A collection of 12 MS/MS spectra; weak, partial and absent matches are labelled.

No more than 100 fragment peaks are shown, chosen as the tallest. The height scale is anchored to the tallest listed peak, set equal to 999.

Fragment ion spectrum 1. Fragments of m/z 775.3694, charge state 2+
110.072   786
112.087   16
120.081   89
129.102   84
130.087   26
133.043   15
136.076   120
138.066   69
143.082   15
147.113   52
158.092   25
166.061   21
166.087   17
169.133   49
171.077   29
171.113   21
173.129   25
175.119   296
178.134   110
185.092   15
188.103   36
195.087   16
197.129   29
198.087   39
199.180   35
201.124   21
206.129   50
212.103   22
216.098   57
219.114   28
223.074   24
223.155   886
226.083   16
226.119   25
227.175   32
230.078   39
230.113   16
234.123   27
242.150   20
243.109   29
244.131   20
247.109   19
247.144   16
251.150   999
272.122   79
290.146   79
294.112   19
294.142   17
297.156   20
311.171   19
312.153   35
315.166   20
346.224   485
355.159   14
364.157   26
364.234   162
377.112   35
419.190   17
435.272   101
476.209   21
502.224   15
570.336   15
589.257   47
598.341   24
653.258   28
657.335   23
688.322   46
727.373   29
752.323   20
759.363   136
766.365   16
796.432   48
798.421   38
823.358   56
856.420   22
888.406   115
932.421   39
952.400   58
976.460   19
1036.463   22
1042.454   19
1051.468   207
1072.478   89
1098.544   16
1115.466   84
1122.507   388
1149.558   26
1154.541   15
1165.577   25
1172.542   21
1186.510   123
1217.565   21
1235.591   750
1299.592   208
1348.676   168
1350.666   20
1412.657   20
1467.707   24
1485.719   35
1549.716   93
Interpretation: HLLAYEAVSM[+15.9949]EDR (secure, 99%)
Molecular formula: C66H104N18O23S
Bond coverage: 11 of 12
Observed mass: 1548.724 Da
Fragment assignments:
110.072  imm H
112.087  imm R-NH3
136.076  imm Y
158.092  y1-NH3
171.113  internal AV
175.119  y1
199.180  internal LL-CO
223.155  a2
227.175  internal LL
251.150  b2
290.146  y2
346.224  b3-H2O
364.234  b3
419.190  y3
435.272  b4
502.224  y4-CH4SO
570.336  a5
589.257  y5-CH4SO
598.341  b5
653.258  y5
688.322  b12^2
727.373  b6
752.323  y6
759.363  y7-CH4SO
766.365  precursor-H2O^2
798.421  b7
823.358  y7
888.406  y8-CH4SO
952.400  y8
1051.468  y9-CH4SO
1115.466  y9
1122.507  y10-CH4SO
1186.510  y10
1235.591  y11-CH4SO
1299.592  y11
1348.676  y12-CH4SO
1412.657  y12

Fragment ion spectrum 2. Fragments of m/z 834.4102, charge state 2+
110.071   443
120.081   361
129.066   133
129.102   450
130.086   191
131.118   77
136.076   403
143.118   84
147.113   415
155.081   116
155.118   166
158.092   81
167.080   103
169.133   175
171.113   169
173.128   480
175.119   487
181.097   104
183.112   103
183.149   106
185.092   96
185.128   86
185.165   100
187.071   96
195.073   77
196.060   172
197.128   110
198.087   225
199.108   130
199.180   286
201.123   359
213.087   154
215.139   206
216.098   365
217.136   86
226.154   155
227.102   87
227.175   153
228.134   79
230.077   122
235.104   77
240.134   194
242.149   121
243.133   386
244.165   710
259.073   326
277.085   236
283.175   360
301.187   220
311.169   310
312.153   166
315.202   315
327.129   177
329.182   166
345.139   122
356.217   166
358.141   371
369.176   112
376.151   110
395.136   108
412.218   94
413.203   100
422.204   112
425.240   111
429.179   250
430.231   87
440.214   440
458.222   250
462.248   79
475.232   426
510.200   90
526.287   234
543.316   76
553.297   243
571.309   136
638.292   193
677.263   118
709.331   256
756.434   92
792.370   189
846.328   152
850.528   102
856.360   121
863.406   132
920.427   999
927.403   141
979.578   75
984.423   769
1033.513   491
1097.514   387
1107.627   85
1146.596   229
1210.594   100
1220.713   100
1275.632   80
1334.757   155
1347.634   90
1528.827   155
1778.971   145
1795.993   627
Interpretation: AGSIELLGAM[+15.9949]AYC[+57.0215]APK (secure, 99%)
Molecular formula: C72H118N18O23S2
Bond coverage: 14 of 15
Observed mass: 1666.806 Da
Fragment assignments:
129.066  b2
129.102  y1-H2O
130.086  y1-NH3
136.076  imm Y
147.113  y1
198.087  b3-H2O
216.098  b3
226.154  y2-H2O
242.149  internal LGA
244.165  y2
301.187  a4
311.169  b4-H2O
315.202  y3
329.182  b4
356.217  internal IEL
395.136  internal AYC[+57.0215]
430.231  a5
440.214  b5-H2O
458.222  b5
475.232  y4
543.316  a6
553.297  b6-H2O
571.309  b6
638.292  y5
709.331  y6
792.370  y7-CH4SO
856.360  y7
863.406  y8-CH4SO
920.427  y9-CH4SO
927.403  y8
984.423  y9
1033.513  y10-CH4SO
1097.514  y10
1146.596  y11-CH4SO
1210.594  y11
1275.632  y12-CH4SO

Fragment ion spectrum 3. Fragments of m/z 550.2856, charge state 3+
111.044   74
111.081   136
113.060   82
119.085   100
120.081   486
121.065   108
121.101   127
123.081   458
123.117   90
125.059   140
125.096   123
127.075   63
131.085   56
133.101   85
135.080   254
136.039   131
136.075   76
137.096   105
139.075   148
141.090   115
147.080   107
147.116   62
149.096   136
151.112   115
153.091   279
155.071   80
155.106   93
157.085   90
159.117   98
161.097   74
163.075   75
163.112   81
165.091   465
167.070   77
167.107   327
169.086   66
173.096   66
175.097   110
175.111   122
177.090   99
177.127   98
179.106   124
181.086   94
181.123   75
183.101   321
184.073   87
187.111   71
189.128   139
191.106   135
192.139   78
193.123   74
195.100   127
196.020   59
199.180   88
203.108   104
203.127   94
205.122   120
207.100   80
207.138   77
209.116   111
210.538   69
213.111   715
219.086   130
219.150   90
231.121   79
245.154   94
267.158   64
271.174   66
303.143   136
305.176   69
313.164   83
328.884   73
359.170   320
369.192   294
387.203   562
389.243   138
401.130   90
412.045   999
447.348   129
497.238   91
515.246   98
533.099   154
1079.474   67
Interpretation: LTAVC[+57.0215]VEERMAELK (uncertain, 60%)
Observed mass: 1647.835 Da
Fragment assignments:
389.243  y3

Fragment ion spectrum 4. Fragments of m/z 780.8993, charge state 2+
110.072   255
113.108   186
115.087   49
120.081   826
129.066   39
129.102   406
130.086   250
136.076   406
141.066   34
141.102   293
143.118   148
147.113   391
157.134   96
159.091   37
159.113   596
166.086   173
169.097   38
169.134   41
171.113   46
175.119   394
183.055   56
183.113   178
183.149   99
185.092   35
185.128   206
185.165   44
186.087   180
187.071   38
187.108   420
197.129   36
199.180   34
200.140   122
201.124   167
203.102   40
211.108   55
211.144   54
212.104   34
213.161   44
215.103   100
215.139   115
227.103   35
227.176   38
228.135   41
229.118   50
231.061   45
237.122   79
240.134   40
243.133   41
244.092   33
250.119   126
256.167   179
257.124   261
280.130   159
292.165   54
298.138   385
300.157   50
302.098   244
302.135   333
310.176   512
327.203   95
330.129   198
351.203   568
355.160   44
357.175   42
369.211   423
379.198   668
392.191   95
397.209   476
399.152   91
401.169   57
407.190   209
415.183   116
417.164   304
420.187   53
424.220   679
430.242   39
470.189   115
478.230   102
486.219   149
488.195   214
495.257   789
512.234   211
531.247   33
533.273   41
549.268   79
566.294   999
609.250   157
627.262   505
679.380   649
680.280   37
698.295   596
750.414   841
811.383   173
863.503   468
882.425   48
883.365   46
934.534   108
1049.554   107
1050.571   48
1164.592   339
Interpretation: [-17.0265]-QVSVDDALALAANYK (secure, 99%)
Molecular formula: C69H109N17O24
Bond coverage: 13 of 14
Observed mass: 1559.784 Da
Fragment assignments:
129.102  y1-H2O
130.086  y1-NH3
136.076  imm Y
147.113  y1
157.134  internal AL-CO
159.113  internal VS-CO
169.097  internal VS-H2O
183.113  a2
185.128  internal AL
186.087  internal AN
187.071  internal DA
187.108  internal VS
211.108  b2
215.103  internal VD
231.061  internal DD
256.167  internal ALA
257.124  internal AAN
280.130  b3-H2O
292.165  y2-H2O
298.138  b3
300.157  internal DAL
302.098  internal DDA
302.135  internal SVD
310.176  y2
327.203  internal ALAA
330.129  internal VDD
369.211  a4
379.198  b4-H2O
397.209  b4
401.169  internal VDDA
407.190  y3-NH3
415.183  internal DDAL
417.164  internal SVDD
420.187  internal AANY
424.220  y3
478.230  y4-NH3
495.257  y4
512.234  b5
549.268  y5-NH3
566.294  y5
609.250  b6-H2O
627.262  b6
679.380  y6
698.295  b7
750.414  y7
811.383  b8
863.503  y8
882.425  b9
934.534  y9
1049.554  y10
1164.592  y11

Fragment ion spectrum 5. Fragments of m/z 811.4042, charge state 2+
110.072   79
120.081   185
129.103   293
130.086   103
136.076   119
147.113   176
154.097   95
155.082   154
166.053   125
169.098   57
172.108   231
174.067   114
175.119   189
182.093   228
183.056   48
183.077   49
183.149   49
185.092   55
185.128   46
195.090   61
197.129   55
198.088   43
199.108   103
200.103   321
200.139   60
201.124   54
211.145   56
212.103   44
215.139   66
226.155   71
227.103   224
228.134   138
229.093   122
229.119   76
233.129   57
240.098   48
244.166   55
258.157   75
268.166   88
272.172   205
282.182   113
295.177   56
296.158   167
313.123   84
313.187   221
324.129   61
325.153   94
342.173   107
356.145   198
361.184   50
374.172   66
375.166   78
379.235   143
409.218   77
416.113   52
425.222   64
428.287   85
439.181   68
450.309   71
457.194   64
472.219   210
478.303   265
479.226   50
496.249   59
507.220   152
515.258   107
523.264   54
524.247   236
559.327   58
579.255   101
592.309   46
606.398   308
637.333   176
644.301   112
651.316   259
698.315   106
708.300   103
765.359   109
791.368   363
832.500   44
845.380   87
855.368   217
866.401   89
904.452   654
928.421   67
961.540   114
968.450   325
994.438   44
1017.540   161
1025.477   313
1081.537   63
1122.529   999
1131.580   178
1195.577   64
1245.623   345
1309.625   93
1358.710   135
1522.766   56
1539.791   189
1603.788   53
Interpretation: QAINNILFEQEM[+15.9949]R (secure, 99%)
Molecular formula: C69H112N20O23S
Bond coverage: 9 of 12
Observed mass: 1620.794 Da
Fragment assignments:
120.081  imm F
172.108  a2
175.119  y1
182.093  b2-H2O
183.077  b2-NH3
200.103  b2
258.157  y2-CH4SO
295.177  b3-H2O
296.158  b3-NH3
313.187  b3
409.218  b4-H2O
515.258  y4-CH4SO
523.264  b5-H2O
524.247  b5-NH3
579.255  y4
637.333  b6-NH3
644.301  y5-CH4SO
708.300  y5
791.368  y6-CH4SO
855.368  y6
904.452  y7-CH4SO
968.450  y7
1017.540  y8-CH4SO
1081.537  y8
1131.580  y9-CH4SO
1195.577  y9
1245.623  y10-CH4SO
1309.625  y10
1358.710  y11-CH4SO

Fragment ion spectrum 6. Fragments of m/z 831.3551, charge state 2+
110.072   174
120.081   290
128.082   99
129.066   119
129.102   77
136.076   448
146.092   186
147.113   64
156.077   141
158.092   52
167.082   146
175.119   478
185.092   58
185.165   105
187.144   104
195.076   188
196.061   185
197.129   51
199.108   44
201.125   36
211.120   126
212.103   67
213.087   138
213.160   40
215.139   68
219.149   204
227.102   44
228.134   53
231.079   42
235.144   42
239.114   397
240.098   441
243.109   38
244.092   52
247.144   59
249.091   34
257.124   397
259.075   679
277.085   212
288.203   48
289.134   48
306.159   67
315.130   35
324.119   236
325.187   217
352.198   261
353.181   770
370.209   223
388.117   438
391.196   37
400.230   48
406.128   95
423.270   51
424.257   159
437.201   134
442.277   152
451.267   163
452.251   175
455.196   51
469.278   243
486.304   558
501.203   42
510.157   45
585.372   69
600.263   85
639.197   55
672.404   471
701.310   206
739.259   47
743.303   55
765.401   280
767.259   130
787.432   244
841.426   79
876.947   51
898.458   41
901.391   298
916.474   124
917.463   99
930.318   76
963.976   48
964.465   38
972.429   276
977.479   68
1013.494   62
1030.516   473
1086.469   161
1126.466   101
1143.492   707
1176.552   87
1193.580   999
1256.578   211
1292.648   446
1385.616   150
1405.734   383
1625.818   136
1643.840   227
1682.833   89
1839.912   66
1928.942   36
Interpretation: EM[+15.9949]ELGNAAETYMMR (secure, 99%)
Molecular formula: C67H108N18O25S3
Bond coverage: 11 of 13
Observed mass: 1660.696 Da
Fragment assignments:
136.076  imm Y
158.092  y1-NH3
175.119  y1
213.087  b2-CH4SO
243.109  internal GNA
249.091  a2
257.124  internal NAA
259.075  b2-H2O
277.085  b2
289.134  y2-NH3
306.159  y2
388.117  b3-H2O
406.128  b3
437.201  y3
501.203  b4-H2O
600.263  y4
701.310  y5
743.303  b7-H2O
901.391  y7
972.429  y8
1086.469  y9
1126.466  y10-NH3
1143.492  y10
1256.578  y11
1385.616  y12

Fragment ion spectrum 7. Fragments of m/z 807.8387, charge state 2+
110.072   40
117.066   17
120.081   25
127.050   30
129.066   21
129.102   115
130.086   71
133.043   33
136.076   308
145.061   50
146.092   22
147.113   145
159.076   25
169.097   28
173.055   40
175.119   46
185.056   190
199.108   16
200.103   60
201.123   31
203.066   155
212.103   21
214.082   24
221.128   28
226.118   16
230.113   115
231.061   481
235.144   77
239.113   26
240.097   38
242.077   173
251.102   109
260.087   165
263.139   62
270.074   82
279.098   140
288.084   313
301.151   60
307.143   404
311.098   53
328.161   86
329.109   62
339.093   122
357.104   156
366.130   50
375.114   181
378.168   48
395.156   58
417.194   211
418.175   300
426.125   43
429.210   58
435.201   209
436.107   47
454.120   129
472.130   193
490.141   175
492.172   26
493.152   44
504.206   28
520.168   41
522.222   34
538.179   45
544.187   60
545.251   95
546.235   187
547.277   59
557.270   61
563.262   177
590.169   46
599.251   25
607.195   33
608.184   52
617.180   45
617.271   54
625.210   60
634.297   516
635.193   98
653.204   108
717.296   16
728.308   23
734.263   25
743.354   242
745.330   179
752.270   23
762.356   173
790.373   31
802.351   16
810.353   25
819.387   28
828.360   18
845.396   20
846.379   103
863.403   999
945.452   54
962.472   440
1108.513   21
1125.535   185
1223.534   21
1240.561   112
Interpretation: DDGSDYVTQAQQC[+57.0215]K (secure, 99%)
Molecular formula: C64H99N19O28S
Bond coverage: 12 of 13
Observed mass: 1613.663 Da
Fragment assignments:
117.066  internal GS-CO
127.050  internal GS-H2O
129.102  y1-H2O
130.086  y1-NH3
133.043  imm C(cam)
136.076  imm Y
145.061  internal GS
147.113  y1
173.055  internal DG
200.103  internal QA
201.123  internal VT
203.066  a2
212.103  internal TQ-H2O
230.113  internal TQ
231.061  b2
235.144  internal YV-CO
251.102  internal DY-CO
260.087  a3
263.139  internal YV
270.074  b3-H2O
279.098  internal DY
288.084  b3
301.151  internal TQA
307.143  y2
328.161  internal QAQ
357.104  b4-H2O
366.130  internal SDY
375.114  b4
378.168  internal DYV
417.194  y3-H2O
418.175  y3-NH3
429.210  internal TQAQ
435.201  y3
472.130  b5-H2O
490.141  b5
545.251  y4-H2O
546.235  y4-NH3
563.262  y4
617.271  y5-NH3
625.210  a6
634.297  y5
635.193  b6-H2O
653.204  b6
734.263  b7-H2O
745.330  y6-NH3
752.270  b7
762.356  y6
845.396  y7-H2O
846.379  y7-NH3
863.403  y7
945.452  y8-NH3
962.472  y8
1108.513  y9-NH3
1125.535  y9
1223.534  y10-NH3
1240.561  y10

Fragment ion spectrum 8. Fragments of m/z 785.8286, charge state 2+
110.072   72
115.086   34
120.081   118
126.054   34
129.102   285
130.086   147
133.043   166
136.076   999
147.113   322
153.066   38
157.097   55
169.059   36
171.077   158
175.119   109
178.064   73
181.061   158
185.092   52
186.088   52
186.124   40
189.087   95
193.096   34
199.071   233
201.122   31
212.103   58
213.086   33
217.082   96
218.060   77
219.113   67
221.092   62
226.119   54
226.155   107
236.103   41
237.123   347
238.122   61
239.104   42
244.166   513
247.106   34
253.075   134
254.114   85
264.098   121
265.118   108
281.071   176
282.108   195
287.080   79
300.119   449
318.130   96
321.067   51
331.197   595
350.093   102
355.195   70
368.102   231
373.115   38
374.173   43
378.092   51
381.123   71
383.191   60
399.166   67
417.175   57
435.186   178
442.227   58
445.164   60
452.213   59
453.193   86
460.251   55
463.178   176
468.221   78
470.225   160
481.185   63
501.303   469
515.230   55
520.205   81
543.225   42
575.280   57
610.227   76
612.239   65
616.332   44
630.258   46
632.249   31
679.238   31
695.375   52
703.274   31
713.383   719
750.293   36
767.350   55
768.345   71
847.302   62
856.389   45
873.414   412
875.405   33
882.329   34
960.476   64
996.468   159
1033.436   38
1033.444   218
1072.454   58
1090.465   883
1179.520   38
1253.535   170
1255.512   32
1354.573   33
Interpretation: ESTYGC[+57.0215]C[+57.0215]PDGLSPK (secure, 99%)
Molecular formula: C64H99N17O25S2
Bond coverage: 11 of 13
Observed mass: 1569.643 Da
Fragment assignments:
129.102  y1-H2O
130.086  y1-NH3
133.043  imm C(cam)
136.076  imm Y
147.113  y1
157.097  internal SP-CO
185.092  internal SP
189.087  a2
193.096  internal YG-CO
199.071  b2-H2O
201.122  internal LS
213.086  internal PD
217.082  b2
218.060  internal GC[+57.0215]
221.092  internal YG
226.155  y2-H2O
237.123  internal TY-CO
244.166  y2
247.106  internal TY-H2O
265.118  internal TY
300.119  b3-H2O
318.130  b3
321.067  internal C[+57.0215]C[+57.0215]
331.197  y3
355.195  internal GLSP
373.115  internal C[+57.0215]PD
378.092  internal GC[+57.0215]C[+57.0215]
381.123  internal YGC[+57.0215]
383.191  internal PDGL
463.178  b4-H2O
470.225  internal PDGLS
501.303  y5
520.205  b5-H2O
616.332  y6
695.375  y7-H2O
713.383  y7
856.389  y8-NH3
873.414  y8
1033.444  y9
1072.454  y10-H2O
1090.465  y10
1253.535  y11
1354.573  y12

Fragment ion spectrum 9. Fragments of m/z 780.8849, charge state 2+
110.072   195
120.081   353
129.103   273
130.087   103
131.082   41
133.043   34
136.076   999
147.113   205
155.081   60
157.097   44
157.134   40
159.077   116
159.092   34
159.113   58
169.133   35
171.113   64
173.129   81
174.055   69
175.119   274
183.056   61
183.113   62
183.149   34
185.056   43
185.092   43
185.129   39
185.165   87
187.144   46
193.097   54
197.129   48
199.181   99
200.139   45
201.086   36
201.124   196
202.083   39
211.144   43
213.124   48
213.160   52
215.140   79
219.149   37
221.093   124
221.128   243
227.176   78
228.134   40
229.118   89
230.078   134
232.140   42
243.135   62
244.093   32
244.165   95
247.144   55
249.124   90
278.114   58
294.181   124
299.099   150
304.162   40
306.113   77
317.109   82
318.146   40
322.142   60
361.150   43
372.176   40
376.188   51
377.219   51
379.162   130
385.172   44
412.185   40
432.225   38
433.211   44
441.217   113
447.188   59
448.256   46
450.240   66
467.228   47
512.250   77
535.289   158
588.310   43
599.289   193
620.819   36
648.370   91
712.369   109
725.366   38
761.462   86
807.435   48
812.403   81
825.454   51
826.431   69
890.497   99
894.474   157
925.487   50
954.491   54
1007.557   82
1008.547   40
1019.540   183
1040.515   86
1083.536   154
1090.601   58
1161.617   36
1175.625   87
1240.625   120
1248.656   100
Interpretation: TGYGVEELISAM[+15.9949]FK (secure, 99%)
Molecular formula: C70H109N15O23S
Bond coverage: 12 of 13
Observed mass: 1559.755 Da
Fragment assignments:
120.081  imm F
129.103  y1-H2O
130.087  y1-NH3
131.082  a2
136.076  imm Y
147.113  y1
159.077  b2
278.114  internal GYG
294.181  y2
306.113  internal SAM[+15.9949]
322.142  b3
361.150  b4-H2O
372.176  internal EEL
377.219  y3-CH4SO
379.162  b4
441.217  y3
448.256  y4-CH4SO
512.250  y4
535.289  y5-CH4SO
599.289  y5
648.370  y6-CH4SO
712.369  y6
761.462  y7-CH4SO
825.454  y7
890.497  y8-CH4SO
954.491  y8
1019.540  y9-CH4SO
1083.536  y9
1175.625  y11-CH4SO

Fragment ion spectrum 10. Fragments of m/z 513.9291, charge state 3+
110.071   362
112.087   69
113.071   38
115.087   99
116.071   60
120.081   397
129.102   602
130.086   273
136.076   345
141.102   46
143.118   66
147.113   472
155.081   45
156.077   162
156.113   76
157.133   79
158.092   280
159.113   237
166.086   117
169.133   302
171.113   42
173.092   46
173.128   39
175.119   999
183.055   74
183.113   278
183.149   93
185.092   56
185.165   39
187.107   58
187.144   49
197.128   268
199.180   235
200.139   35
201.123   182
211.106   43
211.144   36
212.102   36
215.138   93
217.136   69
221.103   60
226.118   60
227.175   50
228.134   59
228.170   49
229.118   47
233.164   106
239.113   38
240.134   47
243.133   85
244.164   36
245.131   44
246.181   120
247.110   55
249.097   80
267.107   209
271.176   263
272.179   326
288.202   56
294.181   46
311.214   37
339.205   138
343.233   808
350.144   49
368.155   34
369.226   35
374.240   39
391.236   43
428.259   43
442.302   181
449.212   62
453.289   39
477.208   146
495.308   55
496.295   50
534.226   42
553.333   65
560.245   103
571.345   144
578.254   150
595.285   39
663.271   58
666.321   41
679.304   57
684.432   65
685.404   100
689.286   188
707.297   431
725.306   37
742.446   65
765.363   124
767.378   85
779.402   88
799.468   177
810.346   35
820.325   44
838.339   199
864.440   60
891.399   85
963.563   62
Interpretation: EVEHTEMLEVPVK (secure, 99%)
Molecular formula: C67H110N16O23S
Bond coverage: 8 of 12
Observed mass: 1538.765 Da
Fragment assignments:
110.071  imm H
129.102  y1-H2O
130.086  y1-NH3
147.113  y1
201.123  a2
211.106  b2-H2O
228.170  y2-H2O
229.118  b2
246.181  y2
343.233  y3
350.144  internal EHT-H2O
368.155  internal EHT
442.302  y4
477.208  b4-H2O
553.333  y5-H2O
571.345  y5
578.254  b5-H2O
684.432  y6
707.297  b6-H2O
725.306  b6
838.339  b7-H2O

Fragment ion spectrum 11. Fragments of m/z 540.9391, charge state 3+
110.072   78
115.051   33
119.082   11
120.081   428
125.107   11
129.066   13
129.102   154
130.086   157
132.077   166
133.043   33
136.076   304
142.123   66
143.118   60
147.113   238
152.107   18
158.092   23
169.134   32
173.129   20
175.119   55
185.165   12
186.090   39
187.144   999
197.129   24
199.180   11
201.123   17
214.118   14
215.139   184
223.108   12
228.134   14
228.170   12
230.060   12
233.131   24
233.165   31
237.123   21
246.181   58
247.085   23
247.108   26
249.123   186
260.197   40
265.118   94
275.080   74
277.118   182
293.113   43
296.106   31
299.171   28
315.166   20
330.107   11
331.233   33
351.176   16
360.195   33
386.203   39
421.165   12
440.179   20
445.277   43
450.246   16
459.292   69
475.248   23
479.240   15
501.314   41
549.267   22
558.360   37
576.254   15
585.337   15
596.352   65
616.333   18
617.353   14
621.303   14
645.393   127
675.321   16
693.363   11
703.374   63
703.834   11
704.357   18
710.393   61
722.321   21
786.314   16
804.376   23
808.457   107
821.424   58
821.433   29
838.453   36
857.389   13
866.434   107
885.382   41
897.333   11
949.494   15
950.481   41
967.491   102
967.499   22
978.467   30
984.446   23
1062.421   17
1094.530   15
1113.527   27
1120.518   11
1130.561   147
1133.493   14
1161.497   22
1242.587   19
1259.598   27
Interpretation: TLFEYEQNHGGVVK (secure, 99%)
Molecular formula: C73H109N19O23
Bond coverage: 11 of 13
Observed mass: 1619.795 Da
Fragment assignments:
110.072  imm H
115.051  internal GG
120.081  imm F
129.102  y1-H2O
130.086  y1-NH3
136.076  imm Y
147.113  y1
173.129  y3^2
187.144  a2
197.129  b2-H2O
214.118  internal GGV
215.139  b2
228.170  y2-H2O
246.181  y2
249.123  internal FE-CO
265.118  internal EY-CO
277.118  internal FE
293.113  internal EY
351.176  internal HGGV
440.179  internal FEY
459.292  y5
475.248  y9-H2O^2
596.352  y6
621.303  y11-H2O^2
693.363  y7-NH3
703.834  y12^2
710.393  y7
821.424  y8-NH3
838.453  y8
967.499  y9
1113.527  y10-NH3
1130.561  y10
1259.598  y11

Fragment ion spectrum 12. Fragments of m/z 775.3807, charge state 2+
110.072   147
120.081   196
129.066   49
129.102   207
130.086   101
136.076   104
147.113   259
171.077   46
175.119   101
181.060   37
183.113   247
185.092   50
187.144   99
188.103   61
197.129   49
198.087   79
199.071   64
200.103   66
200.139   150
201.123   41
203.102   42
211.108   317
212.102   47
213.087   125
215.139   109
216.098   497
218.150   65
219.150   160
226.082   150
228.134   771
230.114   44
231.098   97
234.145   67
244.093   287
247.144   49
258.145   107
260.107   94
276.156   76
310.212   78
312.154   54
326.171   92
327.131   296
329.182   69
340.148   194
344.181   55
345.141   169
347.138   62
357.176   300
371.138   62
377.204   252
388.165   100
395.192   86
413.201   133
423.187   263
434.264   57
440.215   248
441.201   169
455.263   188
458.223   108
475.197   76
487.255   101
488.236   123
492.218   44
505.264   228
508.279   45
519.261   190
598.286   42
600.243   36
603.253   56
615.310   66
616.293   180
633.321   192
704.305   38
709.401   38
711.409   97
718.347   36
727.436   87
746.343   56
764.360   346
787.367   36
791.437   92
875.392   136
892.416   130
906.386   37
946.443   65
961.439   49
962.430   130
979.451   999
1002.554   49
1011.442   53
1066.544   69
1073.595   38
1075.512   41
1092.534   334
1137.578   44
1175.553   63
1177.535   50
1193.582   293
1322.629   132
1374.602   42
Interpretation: LNETISQMQQTEK (secure, 99%)
Molecular formula: C63H108N18O25S
Bond coverage: 11 of 12
Observed mass: 1548.747 Da
Fragment assignments:
129.102  y1-H2O
130.086  y1-NH3
147.113  y1
183.113  internal IS-H2O
187.144  internal TI-CO
188.103  internal SQ-CO
197.129  internal TI-H2O
198.087  internal SQ-H2O
200.139  a2
201.123  internal IS
203.102  internal ET-CO
211.108  b2-NH3
212.102  internal QT-H2O
213.087  internal ET-H2O
215.139  internal TI
216.098  internal SQ
226.082  internal NE-H2O
228.134  b2
230.114  internal QT
231.098  internal ET
244.093  internal NE
258.145  y2-H2O
260.107  internal QM
276.156  y2
326.171  internal ETI-H2O
327.131  internal NET-H2O
329.182  a3
340.148  b3-NH3
344.181  internal ETI
345.141  internal NET
347.138  internal SQM
357.176  b3
377.204  y3
388.165  internal QMQ
440.215  b4-H2O
441.201  b4-NH3
458.223  b4
475.197  internal SQMQ
487.255  y4-H2O
488.236  y4-NH3
505.264  y4
615.310  y5-H2O
616.293  y5-NH3
633.321  y5
746.343  y6-H2O
764.360  y6
875.392  y7-NH3
892.416  y7
961.439  y8-H2O
962.430  y8-NH3
979.451  y8
1075.512  y9-NH3
1092.534  y9
1193.582  y10
1322.629  y11

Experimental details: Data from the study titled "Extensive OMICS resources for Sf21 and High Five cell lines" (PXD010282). The study covers Spodoptera frugiperda and Trichoplusia ni. Proteogenomic resource study building genome assemblies and gene predictions for the insect cell lines Sf21 (Spodoptera frugiperda) and High Five (Trichoplusia ni). Deep proteomes of each cell line were acquired to validate predicted genes; there is no experimental treatment. The protease used was trypsin. Peaks come from MaxQuant's processed lists, in which most multiply charged fragments are given as 1+.